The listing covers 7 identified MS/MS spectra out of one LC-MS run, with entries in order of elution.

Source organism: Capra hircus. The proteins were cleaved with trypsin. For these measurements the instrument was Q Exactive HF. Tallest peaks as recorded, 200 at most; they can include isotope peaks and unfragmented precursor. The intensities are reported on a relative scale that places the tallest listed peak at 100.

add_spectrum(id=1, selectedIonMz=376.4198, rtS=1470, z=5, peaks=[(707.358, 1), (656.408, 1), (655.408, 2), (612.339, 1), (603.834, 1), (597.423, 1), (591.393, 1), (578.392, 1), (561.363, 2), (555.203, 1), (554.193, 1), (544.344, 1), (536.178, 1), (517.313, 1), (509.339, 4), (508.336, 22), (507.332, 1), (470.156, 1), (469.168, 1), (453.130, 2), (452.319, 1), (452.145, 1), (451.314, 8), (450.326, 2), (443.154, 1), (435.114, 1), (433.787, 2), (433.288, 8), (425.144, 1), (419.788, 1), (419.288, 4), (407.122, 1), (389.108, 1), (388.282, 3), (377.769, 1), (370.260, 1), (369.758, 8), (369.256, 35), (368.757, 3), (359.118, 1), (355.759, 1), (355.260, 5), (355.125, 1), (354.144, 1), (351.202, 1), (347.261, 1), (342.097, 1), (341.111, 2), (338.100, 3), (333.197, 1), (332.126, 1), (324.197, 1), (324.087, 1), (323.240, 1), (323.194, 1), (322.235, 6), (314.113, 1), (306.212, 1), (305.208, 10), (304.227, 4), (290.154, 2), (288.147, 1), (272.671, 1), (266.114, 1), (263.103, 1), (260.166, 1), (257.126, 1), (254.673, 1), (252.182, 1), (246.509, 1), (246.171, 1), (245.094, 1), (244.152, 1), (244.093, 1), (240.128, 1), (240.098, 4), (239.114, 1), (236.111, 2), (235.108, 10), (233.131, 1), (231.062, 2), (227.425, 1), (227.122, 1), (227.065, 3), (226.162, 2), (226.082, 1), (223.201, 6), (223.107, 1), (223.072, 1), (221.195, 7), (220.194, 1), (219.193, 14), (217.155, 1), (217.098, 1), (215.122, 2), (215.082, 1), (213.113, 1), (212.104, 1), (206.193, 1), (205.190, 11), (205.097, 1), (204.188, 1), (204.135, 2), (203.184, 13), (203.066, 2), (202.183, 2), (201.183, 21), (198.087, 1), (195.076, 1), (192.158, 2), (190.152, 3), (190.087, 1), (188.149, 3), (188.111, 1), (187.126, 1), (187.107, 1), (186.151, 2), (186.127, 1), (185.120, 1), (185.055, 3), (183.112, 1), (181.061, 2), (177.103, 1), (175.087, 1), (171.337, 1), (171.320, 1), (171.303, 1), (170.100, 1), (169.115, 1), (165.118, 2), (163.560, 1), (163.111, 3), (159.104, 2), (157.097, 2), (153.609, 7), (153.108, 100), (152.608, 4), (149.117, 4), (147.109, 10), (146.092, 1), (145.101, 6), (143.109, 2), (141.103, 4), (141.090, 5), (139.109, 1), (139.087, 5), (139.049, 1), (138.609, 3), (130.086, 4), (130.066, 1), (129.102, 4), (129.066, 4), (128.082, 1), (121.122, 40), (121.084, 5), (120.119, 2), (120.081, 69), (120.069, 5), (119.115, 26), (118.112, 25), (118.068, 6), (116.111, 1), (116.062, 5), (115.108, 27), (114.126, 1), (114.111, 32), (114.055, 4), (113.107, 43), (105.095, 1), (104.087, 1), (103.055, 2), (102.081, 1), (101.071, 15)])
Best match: [+304.2054]-K[+304.2054]QQDDFGK[+304.2054] (prob. 0.95)
PTMs: an iTRAQ 8-plex tag on the N-terminus, an iTRAQ 8-plex tag on K1 and an iTRAQ 8-plex tag on K8
Calculated mass: 1877.0775 Da
Intensity explained: 39%
Precursor neutral mass: 1877.063 Da
Order not shown by the fragments: Q3-D5
Peak labels:
* 113.107 = reporter ion
* 121.122 = reporter ion
* 369.256 = b1²⁺
* 114.111 = reporter ion
* 115.108 = reporter ion
* 119.115 = reporter ion
* 118.112 = reporter ion
* 508.336 = y2
* 101.071 = imm(Q)
* 305.208 = tag ion
* 451.314 = y1
* 433.288 = b2²⁺
* 369.758 = b1²⁺+i
* 509.339 = y2+i
* 226.162 = y1²⁺
* 433.787 = b2²⁺+i
* 655.408 = y3
* 120.119 = reporter ion
* 452.319 = y1+i
* 116.111 = reporter ion
* 612.339 = b5²⁺
* 306.212 = tag ion+i
* 370.260 = b1²⁺+2i
* 656.408 = y3+i
* 603.834 = b5-NH3²⁺
* 254.673 = y2²⁺

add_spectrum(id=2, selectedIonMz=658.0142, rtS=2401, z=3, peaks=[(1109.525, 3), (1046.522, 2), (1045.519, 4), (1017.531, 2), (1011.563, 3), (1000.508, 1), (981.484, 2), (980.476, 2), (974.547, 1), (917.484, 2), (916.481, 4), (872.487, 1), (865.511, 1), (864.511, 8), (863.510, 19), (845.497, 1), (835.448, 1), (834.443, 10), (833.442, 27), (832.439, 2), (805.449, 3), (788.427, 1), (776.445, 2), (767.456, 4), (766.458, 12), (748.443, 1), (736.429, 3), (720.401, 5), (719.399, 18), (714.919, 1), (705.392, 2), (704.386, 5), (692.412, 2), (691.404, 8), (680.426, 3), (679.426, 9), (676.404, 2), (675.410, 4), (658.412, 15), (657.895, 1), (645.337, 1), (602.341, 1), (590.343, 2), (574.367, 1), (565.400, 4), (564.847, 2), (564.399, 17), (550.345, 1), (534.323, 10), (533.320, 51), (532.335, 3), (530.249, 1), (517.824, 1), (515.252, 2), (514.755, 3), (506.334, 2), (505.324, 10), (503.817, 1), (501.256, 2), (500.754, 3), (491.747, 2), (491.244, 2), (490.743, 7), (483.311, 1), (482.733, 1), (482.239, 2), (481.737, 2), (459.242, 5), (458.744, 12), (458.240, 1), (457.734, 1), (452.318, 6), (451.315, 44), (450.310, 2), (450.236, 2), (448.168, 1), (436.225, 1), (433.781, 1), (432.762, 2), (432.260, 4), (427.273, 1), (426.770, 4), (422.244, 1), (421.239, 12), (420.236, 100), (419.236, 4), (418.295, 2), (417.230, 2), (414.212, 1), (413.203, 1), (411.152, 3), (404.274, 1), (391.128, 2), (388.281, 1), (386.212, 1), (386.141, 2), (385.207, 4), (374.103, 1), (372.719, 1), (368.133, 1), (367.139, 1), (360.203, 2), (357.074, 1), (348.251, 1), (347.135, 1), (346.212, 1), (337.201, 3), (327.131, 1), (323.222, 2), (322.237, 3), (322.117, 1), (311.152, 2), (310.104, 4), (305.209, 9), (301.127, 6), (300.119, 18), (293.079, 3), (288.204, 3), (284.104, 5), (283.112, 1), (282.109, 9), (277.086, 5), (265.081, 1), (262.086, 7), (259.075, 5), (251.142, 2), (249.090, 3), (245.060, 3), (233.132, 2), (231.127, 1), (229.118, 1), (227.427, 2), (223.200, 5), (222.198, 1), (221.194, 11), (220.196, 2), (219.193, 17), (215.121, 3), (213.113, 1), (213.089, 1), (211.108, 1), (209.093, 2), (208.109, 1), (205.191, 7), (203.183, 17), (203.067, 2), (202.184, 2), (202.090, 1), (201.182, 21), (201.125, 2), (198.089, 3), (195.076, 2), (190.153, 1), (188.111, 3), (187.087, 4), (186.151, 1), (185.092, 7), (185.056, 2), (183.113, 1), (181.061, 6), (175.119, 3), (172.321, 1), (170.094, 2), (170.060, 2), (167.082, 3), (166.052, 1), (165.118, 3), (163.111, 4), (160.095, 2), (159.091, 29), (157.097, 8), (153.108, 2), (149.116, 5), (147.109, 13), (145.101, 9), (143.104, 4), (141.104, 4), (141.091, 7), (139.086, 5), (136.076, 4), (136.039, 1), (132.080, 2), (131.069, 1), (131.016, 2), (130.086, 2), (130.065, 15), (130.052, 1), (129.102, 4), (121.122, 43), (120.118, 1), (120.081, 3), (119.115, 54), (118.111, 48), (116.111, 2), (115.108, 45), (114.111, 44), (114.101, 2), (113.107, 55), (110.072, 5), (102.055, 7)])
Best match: [+304.2054]-DIWNM[+15.9949]EPSDIK[+304.2054] (prob. 0.99)
PTMs: an iTRAQ 8-plex tag on the N-terminus, oxidation on M5 and an iTRAQ 8-plex tag on K11
Calculated mass: 1971.0233 Da
Intensity explained: 67%
Precursor neutral mass: 1971.021 Da
Order not shown by the fragments: none
Peak labels:
* 420.236 = b1
* 113.107 = reporter ion
* 119.115 = reporter ion
* 533.320 = b2
* 118.111 = reporter ion
* 115.108 = reporter ion
* 114.111 = reporter ion
* 451.315 = y1
* 121.122 = reporter ion
* 159.091 = imm(W)
* 833.442 = b4
* 863.510 = y5
* 719.399 = b3
* 300.119 = internal PSD
* 564.399 = y2
* 766.458 = y4
* 421.239 = b1+i
* 834.443 = b4+i
* 505.324 = a2
* 534.323 = b2+i
* 282.109 = internal PSD-H2O
* 305.209 = tag ion
* 679.426 = y3
* 691.404 = a3
* 157.097 = internal PS-CO
* 864.511 = y5+i
* 262.086 = internal NM[+15.9949]
* 102.055 = imm(E)
* 185.092 = internal PS
* 301.127 = internal WN
* 452.318 = y1+i
* 720.401 = b3+i
* 259.075 = internal M[+15.9949]E-H2O
* 277.086 = internal M[+15.9949]E
* 916.481 = b5-CH4SO
* 767.456 = y4+i
* 432.260 = y5²⁺
* 565.400 = y2+i
* 1045.519 = b6-CH4SO
* 249.090 = internal M[+15.9949]E-CO
* 1109.525 = b6
* 805.449 = a4
* 167.082 = internal PS-H2O
* 680.426 = y3+i
* 917.484 = b5-CH4SO+i
* 391.128 = internal NM[+15.9949]E
* 160.095 = imm(W)+i
* 116.111 = reporter ion
* 981.484 = b5+i
* 185.056 = internal SD-H2O
* 692.412 = a3+i
* 203.067 = internal SD
* 980.476 = b5
* 432.762 = y5²⁺+i
* 1046.522 = b6-CH4SO+i
* 835.448 = b4+2i
* 120.118 = reporter ion
* 229.118 = internal DI
* 974.547 = y6-H2O
* 845.497 = y5-H2O
* 748.443 = y4-H2O
* 283.112 = internal PSD-H2O+i
* 414.212 = internal IWN
* 422.244 = b1+2i
* 865.511 = y5+2i
* 413.203 = internal PSDI

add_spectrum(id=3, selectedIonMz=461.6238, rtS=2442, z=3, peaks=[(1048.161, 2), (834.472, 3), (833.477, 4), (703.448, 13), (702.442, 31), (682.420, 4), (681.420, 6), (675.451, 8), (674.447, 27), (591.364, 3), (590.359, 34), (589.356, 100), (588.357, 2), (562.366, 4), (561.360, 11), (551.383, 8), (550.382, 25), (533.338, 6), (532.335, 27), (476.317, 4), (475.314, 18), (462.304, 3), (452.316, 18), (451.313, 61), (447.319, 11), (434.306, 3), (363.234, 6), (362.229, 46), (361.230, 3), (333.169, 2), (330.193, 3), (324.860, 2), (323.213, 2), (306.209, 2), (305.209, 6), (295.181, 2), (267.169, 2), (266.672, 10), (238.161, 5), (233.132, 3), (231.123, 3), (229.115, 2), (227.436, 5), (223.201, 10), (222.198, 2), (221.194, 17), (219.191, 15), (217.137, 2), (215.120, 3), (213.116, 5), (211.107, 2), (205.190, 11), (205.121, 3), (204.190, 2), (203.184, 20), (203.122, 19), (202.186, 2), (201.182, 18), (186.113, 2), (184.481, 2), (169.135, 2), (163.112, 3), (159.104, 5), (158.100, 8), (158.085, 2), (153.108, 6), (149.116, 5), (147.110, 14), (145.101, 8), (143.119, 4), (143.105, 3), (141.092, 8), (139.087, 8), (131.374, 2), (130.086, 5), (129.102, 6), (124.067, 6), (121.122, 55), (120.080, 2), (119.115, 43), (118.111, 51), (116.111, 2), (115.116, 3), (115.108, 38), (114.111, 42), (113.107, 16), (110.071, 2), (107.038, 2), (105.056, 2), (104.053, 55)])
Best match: [+304.2054]-GLGGIMVK[+304.2054] (prob. 0.99)
PTMs: an iTRAQ 8-plex tag on the N-terminus and an iTRAQ 8-plex tag on K8
Calculated mass: 1381.8577 Da
Intensity explained: 73%
Precursor neutral mass: 1381.850 Da
Order not shown by the fragments: none
Peak labels:
* 589.356 = b4
* 451.313 = y1
* 121.122 = reporter ion
* 104.053 = imm(M)
* 118.111 = reporter ion
* 362.229 = b1
* 119.115 = reporter ion
* 114.111 = reporter ion
* 115.108 = reporter ion
* 590.359 = b4+i
* 702.442 = b5
* 674.447 = a5
* 532.335 = b3
* 550.382 = y2
* 475.314 = b2
* 452.316 = y1+i
* 113.107 = reporter ion
* 703.448 = b5+i
* 447.319 = a2
* 561.360 = a4
* 675.451 = a5+i
* 551.383 = y2+i
* 305.209 = tag ion
* 363.234 = b1+i
* 681.420 = y3
* 533.338 = b3+i
* 562.366 = a4+i
* 833.477 = b6
* 682.420 = y3+i
* 476.317 = b2+i
* 591.364 = b4+2i
* 115.116 = reporter ion
* 105.056 = imm(M)+i
* 116.111 = reporter ion

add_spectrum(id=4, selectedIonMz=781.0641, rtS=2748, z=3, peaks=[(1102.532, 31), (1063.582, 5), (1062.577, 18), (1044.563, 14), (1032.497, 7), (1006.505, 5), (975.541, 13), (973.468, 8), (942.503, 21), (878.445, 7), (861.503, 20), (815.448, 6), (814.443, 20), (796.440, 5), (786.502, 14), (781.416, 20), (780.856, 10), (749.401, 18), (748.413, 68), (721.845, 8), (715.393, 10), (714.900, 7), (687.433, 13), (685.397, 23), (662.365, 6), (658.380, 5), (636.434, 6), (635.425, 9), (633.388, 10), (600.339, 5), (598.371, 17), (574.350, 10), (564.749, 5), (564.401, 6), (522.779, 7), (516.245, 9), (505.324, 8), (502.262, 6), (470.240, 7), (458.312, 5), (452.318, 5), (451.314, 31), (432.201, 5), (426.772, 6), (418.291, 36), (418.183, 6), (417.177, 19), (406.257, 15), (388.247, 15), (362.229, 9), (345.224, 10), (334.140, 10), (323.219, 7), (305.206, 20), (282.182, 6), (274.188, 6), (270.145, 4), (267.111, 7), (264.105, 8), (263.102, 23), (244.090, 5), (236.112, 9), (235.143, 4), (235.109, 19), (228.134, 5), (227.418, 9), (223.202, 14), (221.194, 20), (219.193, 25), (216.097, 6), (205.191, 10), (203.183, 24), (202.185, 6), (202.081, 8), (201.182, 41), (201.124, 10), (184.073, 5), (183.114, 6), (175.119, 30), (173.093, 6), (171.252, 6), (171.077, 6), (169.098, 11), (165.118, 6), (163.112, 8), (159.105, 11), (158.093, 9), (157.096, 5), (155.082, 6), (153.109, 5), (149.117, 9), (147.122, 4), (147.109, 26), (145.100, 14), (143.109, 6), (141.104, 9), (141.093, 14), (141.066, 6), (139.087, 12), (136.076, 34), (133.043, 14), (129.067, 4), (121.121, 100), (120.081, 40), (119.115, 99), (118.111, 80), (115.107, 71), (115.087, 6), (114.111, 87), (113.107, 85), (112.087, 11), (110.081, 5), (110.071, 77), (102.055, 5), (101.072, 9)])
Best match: [+304.2054]-ISGADINSIC[+57.0215]QESGM[+15.9949]LAVR (prob. 0.99)
PTMs: an iTRAQ 8-plex tag on the N-terminus, carbamidomethylation on C10 and oxidation on M15
Calculated mass: 2340.1720 Da
Intensity explained: 51%
Precursor neutral mass: 2340.170 Da
Order not shown by the fragments: G3-A4, I9-C10, G14-M15
Peak labels:
* 121.121 = reporter ion
* 119.115 = reporter ion
* 114.111 = reporter ion
* 113.107 = reporter ion
* 118.111 = reporter ion
* 115.107 = reporter ion
* 748.413 = b5
* 418.291 = b1
* 1102.532 = y10-CH4SO
* 175.119 = y1
* 685.397 = y7-CH4SO
* 942.503 = y9-CH4SO
* 861.503 = b6
* 814.443 = y8-CH4SO
* 749.401 = y7
* 1062.577 = b8
* 598.371 = y6-CH4SO
* 133.043 = imm(C(cam))
* 1044.563 = b8-H2O
* 975.541 = b7
* 112.087 = imm(R-NH3)
* 345.224 = y3
* 633.388 = b4
* 101.072 = imm(Q)
* 158.093 = y1-NH3
* 505.324 = b2
* 878.445 = y8
* 815.448 = y8-CH4SO+i
* 216.097 = internal SGA
* 662.365 = y6
* 274.188 = y2
* 1063.582 = b8+i
* 102.055 = imm(E)
* 1006.505 = y9
* 458.312 = y4

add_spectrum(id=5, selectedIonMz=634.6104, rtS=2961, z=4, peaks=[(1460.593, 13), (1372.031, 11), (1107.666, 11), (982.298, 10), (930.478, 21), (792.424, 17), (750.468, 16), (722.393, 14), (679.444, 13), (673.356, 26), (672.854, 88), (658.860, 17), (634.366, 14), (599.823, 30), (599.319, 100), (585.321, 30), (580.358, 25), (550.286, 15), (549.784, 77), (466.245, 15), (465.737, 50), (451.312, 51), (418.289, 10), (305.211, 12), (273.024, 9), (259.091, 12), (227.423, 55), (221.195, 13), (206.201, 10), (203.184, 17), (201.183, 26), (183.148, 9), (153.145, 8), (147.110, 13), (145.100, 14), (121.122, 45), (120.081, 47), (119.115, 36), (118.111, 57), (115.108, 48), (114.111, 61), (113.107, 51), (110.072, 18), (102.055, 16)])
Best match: [+304.2054]-TVHC[+57.0215]QPAVFVASLAAVEK[+304.2054] (prob. 0.90)
PTMs: an iTRAQ 8-plex tag on the N-terminus, carbamidomethylation on C4 and an iTRAQ 8-plex tag on K18
Calculated mass: 2534.4140 Da
Intensity explained: 70%
Precursor neutral mass: 2534.412 Da
Order not shown by the fragments: T1-Q5, P6-A7, A11-A14, A15-V16
Peak labels:
* 599.319 = b8²⁺
* 672.854 = b9²⁺
* 549.784 = b7²⁺
* 114.111 = reporter ion
* 118.111 = reporter ion
* 451.312 = y1
* 113.107 = reporter ion
* 465.737 = b5²⁺
* 115.108 = reporter ion
* 121.122 = reporter ion
* 119.115 = reporter ion
* 599.823 = b8²⁺+i
* 673.356 = b9²⁺+i
* 580.358 = y2
* 930.478 = b5
* 110.072 = imm(H)
* 792.424 = b12-H2O²⁺
* 750.468 = y4
* 102.055 = imm(E)
* 550.286 = b7²⁺+i
* 722.393 = b10²⁺
* 305.211 = tag ion

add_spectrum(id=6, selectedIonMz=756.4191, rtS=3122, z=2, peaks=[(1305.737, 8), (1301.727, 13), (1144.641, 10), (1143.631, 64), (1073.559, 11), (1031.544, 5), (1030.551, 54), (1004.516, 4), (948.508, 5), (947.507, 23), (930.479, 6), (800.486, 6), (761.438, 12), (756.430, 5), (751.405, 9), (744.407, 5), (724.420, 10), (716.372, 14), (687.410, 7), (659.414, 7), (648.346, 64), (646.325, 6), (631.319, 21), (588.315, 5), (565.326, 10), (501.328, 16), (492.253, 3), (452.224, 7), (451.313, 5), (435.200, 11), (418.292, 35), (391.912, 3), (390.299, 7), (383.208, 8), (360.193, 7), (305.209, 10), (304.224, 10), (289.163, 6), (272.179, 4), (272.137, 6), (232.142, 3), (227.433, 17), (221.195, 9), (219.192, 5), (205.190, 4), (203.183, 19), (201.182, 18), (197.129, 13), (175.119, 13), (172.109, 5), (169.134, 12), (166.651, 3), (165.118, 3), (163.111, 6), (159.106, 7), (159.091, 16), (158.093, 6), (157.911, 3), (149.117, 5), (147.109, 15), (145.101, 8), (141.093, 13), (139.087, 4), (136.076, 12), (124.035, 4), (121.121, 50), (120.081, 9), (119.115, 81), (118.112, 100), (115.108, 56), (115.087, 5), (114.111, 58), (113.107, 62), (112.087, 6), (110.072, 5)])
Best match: [+304.2054]-LM[+15.9949]WIPVYGGR (prob. 0.99)
PTMs: an iTRAQ 8-plex tag on the N-terminus and oxidation on M2
Calculated mass: 1510.8273 Da
Intensity explained: 65%
Precursor neutral mass: 1510.824 Da
Order not shown by the fragments: P5-V6
Peak labels:
* 118.112 = reporter ion
* 119.115 = reporter ion
* 648.346 = y6
* 113.107 = reporter ion
* 114.111 = reporter ion
* 115.108 = reporter ion
* 1030.551 = y9-CH4SO
* 121.121 = reporter ion
* 418.292 = b1
* 947.507 = y8
* 631.319 = y6-NH3
* 159.091 = imm(W)
* 175.119 = y1
* 136.076 = imm(Y)
* 761.438 = y7
* 435.200 = y4-NH3
* 565.326 = b2
* 724.420 = p-CH4SO²⁺
* 751.405 = b3
* 360.193 = internal PVY
* 452.224 = y4
* 390.299 = a1
* 687.410 = b3-CH4SO
* 930.479 = y8-NH3
* 158.093 = y1-NH3
* 289.163 = y3
* 272.137 = y3-NH3
* 112.087 = imm(R-NH3)
* 948.508 = y8+i
* 744.407 = y7-NH3
* 232.142 = y2

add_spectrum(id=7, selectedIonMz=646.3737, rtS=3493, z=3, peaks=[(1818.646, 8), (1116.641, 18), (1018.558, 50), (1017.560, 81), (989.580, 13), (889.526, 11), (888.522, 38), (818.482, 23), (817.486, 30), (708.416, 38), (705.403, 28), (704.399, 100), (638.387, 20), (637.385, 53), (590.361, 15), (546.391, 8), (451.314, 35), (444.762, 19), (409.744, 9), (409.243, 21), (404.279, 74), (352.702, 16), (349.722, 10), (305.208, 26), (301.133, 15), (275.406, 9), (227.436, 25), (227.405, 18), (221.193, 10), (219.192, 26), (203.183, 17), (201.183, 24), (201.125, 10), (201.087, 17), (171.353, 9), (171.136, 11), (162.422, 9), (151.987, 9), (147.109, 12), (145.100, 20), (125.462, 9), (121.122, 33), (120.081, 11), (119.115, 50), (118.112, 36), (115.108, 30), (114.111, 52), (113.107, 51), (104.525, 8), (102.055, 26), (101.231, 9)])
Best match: [+304.2054]-VWNLAEVLAGEK[+304.2054] (prob. 0.90)
PTMs: an iTRAQ 8-plex tag on the N-terminus and an iTRAQ 8-plex tag on K12
Calculated mass: 1936.1243 Da
Intensity explained: 70%
Precursor neutral mass: 1936.099 Da
Order not shown by the fragments: G10-E11
Peak labels:
* 704.399 = b3
* 1017.560 = b6
* 404.279 = b1
* 637.385 = y3
* 114.111 = reporter ion
* 113.107 = reporter ion
* 1018.558 = b6+i
* 119.115 = reporter ion
* 888.522 = b5
* 708.416 = y4
* 118.112 = reporter ion
* 451.314 = y1
* 121.122 = reporter ion
* 817.486 = b4
* 115.108 = reporter ion
* 705.403 = b3+i
* 102.055 = imm(E)
* 818.482 = b4+i
* 638.387 = y3+i
* 1116.641 = b7
* 201.087 = internal AE
* 590.361 = b2
* 889.526 = b5+i